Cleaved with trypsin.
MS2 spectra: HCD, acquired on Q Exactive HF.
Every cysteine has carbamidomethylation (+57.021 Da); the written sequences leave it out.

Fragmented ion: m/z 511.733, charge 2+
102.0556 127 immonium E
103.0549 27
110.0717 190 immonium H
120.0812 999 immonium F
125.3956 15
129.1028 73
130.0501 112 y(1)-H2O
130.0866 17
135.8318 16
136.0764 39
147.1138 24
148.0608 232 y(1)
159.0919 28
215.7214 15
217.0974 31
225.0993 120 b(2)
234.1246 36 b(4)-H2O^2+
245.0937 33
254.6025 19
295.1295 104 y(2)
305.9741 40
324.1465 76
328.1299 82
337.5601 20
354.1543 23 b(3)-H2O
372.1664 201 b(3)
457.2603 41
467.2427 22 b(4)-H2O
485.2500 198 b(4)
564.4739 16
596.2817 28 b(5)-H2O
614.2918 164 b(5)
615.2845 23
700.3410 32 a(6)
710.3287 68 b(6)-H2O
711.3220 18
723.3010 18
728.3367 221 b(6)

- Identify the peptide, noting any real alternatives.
  HSFLENFE, probability 0.99

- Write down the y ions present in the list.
  y1 and y2.

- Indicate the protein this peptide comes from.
  2-thiocytidine tRNA biosynthesis protein TtcA (CD630_23980, Q181Y4), residues 279 to 286.

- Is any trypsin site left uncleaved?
  It has none.